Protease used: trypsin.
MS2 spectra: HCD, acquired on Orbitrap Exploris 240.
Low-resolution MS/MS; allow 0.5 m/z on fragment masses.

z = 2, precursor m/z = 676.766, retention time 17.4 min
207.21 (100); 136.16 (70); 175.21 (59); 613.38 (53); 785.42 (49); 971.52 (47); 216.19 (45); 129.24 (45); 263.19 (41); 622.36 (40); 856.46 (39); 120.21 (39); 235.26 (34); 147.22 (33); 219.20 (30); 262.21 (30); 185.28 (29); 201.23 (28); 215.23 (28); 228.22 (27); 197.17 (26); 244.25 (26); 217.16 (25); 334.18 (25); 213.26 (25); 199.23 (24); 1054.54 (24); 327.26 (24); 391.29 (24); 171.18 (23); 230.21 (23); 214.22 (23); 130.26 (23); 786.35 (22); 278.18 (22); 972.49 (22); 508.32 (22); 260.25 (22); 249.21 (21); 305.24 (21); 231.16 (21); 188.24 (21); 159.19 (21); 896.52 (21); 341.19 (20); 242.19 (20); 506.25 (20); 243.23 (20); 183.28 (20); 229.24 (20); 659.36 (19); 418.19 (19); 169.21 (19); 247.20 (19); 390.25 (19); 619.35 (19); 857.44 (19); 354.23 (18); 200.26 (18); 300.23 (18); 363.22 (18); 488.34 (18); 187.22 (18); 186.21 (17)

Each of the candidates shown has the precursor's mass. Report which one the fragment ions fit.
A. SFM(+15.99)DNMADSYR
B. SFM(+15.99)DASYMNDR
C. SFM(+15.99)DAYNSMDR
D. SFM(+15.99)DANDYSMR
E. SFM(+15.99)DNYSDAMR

C, peptide SFM(+15.99)DAYNSMDR. Matched b and y ions per candidate: 4 for A, 5 for B, 7 for C, 5 for D and 4 for E.

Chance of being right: 0.99
Fragment ions: 207.21 a2, 136.16 imm. Y, 175.21 y1, 785.42 y6, 971.52 y8, 622.36 y5, 856.46 y7, 120.21 imm. F, 235.26 b2, 786.35 y6 13C, 972.49 y8 13C, 508.32 y4, 857.44 y7 13C, 354.23 a3